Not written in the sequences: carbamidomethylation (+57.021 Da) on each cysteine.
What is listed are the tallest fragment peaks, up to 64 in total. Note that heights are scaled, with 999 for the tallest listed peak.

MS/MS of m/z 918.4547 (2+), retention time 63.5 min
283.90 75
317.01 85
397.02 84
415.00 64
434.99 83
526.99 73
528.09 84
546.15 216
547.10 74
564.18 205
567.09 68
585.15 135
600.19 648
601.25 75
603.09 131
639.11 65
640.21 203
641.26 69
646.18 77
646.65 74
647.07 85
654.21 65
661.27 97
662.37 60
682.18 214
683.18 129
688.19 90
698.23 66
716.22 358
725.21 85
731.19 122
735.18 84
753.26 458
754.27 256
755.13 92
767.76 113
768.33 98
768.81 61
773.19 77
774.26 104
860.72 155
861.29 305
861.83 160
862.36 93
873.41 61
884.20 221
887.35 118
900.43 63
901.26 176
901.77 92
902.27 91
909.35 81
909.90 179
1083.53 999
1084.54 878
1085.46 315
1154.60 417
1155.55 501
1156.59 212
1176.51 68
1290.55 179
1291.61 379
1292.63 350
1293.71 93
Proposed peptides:
  DSVGWHAPVLIDQEGGR 99%
Calculated mass: 1834.8962 Da | Explained intensity: 41% | Bonds covered: 9 of 16 | Precursor neutral mass: 1834.895 Da
Assignments: {"y5": 546.15, "y6": 661.27, "y7": 774.26, "y8": 887.35, "y10": 1083.53, "y11": 1154.60, "y12": 1291.61, "y14^2": 767.76, "y16^2": 861.29, "b6": 682.18, "b7": 753.26, "b12": 1290.55, "b7-H2O": 735.18, "a6": 654.21, "a7": 725.21, "y5-H2O or b5-NH3": 528.09, "p-H2O^2": 909.35, "y5+i": 547.10, "b7+i": 754.27, "y12+i": 1292.63}

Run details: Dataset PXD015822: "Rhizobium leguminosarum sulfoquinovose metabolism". Species sampled: Rhizobium cf. leguminosarum. Conditions of this sample: material: whole cell lysate; treatment: sulfoquinovose. Digested with trypsin. The measurements used LTQ Orbitrap Elite as the mass spectrometer and CID for fragmentation. Fragment m/z values are accurate only to about 0.5.